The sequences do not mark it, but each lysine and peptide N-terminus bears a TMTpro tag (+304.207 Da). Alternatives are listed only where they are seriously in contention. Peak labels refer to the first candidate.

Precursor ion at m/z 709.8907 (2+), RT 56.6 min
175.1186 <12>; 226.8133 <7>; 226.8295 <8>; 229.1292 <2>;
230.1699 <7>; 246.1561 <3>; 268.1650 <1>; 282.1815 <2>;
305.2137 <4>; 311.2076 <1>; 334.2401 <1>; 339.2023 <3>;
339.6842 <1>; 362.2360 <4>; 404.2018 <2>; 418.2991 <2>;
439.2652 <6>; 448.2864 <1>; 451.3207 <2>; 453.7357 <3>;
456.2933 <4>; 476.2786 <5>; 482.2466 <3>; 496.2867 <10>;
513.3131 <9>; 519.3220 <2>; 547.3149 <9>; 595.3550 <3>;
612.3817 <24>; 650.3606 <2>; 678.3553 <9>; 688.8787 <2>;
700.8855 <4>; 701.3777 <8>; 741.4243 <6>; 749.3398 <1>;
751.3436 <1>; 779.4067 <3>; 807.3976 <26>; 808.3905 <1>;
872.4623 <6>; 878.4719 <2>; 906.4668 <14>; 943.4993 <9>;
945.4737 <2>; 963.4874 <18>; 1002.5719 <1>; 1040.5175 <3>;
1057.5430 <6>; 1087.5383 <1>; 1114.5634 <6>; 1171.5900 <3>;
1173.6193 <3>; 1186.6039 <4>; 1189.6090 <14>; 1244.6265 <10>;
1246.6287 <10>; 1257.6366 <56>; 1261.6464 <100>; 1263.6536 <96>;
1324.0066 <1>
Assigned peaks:
ion	m/z
y1	175.1186
y2-NH3	229.1292
y2	246.1561
int. GPL	268.1650
int. PLA	282.1815
intact tag	305.2137
a1	334.2401
int. GPLA	339.2023
b1	362.2360
y4-NH3	439.2652
a2	448.2864
y4	456.2933
b2	476.2786
y5-NH3	496.2867
y5	513.3131
a3	519.3220
b3	547.3149
y6-NH3	595.3550
y6	612.3817
a4	650.3606
b4	678.3553
precursor-H2O++	700.8855
precursor-NH3++	701.3777
y7	741.4243
a5	779.4067
b5	807.3976
y8	872.4623
a6	878.4719
b6	906.4668
y9	943.4993
b7-H2O	945.4737
b7	963.4874
y10-NH3	1040.5175
y10	1057.5430
b9	1173.6193
Call: GNAMEVGPLAR (firm)
Mods: only the fixed ones
Molecular formula: C54[13C]7H104N16[15N]2O18S
Calculated monoisotopic mass: 1417.7672 Da
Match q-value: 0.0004
Observed mass: 1417.767 Da
Order taken from the database: P8-L9

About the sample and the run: Proteins were proteolysed with trypsin. Mass spectrometer used: Orbitrap Fusion Lumos.